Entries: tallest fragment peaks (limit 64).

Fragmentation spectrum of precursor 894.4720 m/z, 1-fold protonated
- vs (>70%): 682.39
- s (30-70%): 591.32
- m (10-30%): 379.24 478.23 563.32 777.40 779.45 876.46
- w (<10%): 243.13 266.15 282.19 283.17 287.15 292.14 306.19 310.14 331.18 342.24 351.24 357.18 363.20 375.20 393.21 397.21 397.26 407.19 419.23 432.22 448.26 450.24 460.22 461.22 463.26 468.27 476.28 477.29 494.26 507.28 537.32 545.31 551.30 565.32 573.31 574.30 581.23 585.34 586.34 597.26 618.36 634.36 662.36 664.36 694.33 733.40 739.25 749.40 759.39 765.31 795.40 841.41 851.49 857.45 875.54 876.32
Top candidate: DPPPAIWV [high, 99%]
Precursor error: +0.0 ppm
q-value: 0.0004
Source protein: WD repeat-containing protein 48 (WDR48, Q8TAF3)
Protein positions: 307-314
Protein's organism: Homo sapiens
Neutral mass: 893.465 Da
Residues whose order the peaks leave open: none
Peaks accounted for: 266.15 (internal PPA); 282.19 (internal PAI); 310.14 (b3); 363.20 (internal PPPA); 379.24 (internal PPAI); 407.19 (b4); 450.24 (a5); 460.22 (b5-H2O); 478.23 (b5); 563.32 (a6); 565.32 (internal PPAIW); 573.31 (b6-H2O); 585.34 (y5); 591.32 (b6); 662.36 (internal PPPAIW); 682.39 (y6); 749.40 (a7); 759.39 (b7-H2O); 777.40 (b7); 779.45 (y7); 876.46 (p-H2O)

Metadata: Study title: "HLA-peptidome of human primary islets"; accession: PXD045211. The sample under study is from Homo sapiens. The study asks how interferon-alpha changes the HLA class I peptide repertoire presented by pancreatic beta cells, relevant to type 1 diabetes. This dataset holds the validation arm: HLA-I-bound peptides eluted from untreated primary human islet preparations from two non-diabetic donors, each injected twice. Sample details: material: pancreatic islets; clinical group: non-diabetic donor; treatment: none (untreated); extract: HLA class I-bound peptides (W6/32 immunoprecipitation). Measurement was carried out with no protease digestion. Recorded on timsTOF SCP.